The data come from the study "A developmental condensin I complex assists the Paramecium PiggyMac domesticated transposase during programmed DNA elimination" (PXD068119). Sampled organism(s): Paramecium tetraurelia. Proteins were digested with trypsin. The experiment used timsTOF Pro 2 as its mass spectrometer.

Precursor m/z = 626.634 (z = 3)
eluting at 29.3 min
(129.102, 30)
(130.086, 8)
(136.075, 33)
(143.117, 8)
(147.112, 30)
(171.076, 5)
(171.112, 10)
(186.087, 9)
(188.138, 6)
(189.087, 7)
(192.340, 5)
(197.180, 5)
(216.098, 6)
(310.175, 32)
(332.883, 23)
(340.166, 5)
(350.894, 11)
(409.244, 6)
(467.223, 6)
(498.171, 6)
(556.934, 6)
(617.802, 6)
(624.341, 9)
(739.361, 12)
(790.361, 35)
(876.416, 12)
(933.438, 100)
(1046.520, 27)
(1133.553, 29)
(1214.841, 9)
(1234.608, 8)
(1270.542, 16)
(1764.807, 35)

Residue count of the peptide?
It has 17 residues.

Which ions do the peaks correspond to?
147.112 → y1 +K
310.175 → y2 +Y
409.244 → y3 +V
739.361 → y6 +DTN
876.416 → y7 +H
933.438 → y8 +G
467.223 → y8^2
1046.520 → y9 +I
1133.553 → y10 +S
1234.608 → y11 +T
617.802 → y11^2
790.361 → y14^2 +SEE
1764.807 → y16 +GQ
171.112 → b2 +LG
129.102 → y1-H2O
130.086 → y1-NH3
143.117 → a2
171.076 → int(TS-H2O)
186.087 → int(GQ)
189.087 → int(TS)
216.098 → int(QS)
136.075 → imm(Y)

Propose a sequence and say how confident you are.
LGQSEETSIGHDTNVYK (confidence 99%)